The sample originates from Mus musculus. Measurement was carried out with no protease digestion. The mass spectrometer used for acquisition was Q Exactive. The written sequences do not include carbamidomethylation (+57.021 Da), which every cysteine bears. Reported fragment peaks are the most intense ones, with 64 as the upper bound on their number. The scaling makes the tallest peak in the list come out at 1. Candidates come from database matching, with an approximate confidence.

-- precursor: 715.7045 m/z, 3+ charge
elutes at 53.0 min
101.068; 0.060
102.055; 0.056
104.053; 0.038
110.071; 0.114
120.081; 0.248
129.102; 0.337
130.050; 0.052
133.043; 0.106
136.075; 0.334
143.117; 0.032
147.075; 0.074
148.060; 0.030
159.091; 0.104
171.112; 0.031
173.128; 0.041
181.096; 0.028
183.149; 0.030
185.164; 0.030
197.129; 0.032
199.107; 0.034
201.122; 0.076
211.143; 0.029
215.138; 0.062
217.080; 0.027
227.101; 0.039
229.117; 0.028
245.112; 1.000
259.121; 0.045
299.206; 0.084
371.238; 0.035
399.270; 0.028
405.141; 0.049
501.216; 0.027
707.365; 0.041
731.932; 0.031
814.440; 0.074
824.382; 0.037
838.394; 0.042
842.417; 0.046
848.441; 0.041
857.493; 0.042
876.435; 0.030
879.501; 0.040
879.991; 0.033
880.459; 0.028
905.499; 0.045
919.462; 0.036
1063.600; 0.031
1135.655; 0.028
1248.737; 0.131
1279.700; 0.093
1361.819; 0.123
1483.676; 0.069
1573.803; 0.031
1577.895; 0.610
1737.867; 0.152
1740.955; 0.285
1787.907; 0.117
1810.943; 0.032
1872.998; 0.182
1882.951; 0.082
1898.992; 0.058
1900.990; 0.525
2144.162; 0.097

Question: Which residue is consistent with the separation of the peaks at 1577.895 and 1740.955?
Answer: The gap is 163.060, which matches tyrosine (Y), residue mass 163.063.

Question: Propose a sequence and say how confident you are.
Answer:
1. KGIPAGNIREVLITDYCPE (secure)

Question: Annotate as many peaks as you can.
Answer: 245.112 y2, 1577.895 b15, 1900.990 b17, 136.075 immonium Y, 1740.955 b16, 1872.998 a17, 1248.737 b12, 1361.819 b13, 133.043 immonium C(cam), 299.206 b3, 201.122 EV-CO internal, 215.138 IT internal, 102.055 immonium E, 130.050 y1-H2O, 405.141 y3, 227.101 y2-H2O, 197.129 IT-H2O internal, 143.117 GI-CO internal, 731.932 b14²⁺, 171.112 GI internal, 183.149 IP-CO internal, 148.060 y1, 211.143 IP internal, 229.117 EV internal, 1135.655 b11, 217.080 TD internal

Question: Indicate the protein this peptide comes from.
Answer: Odorant-binding protein 1a (Obp1a, Q9D3H2), residues 145 to 163.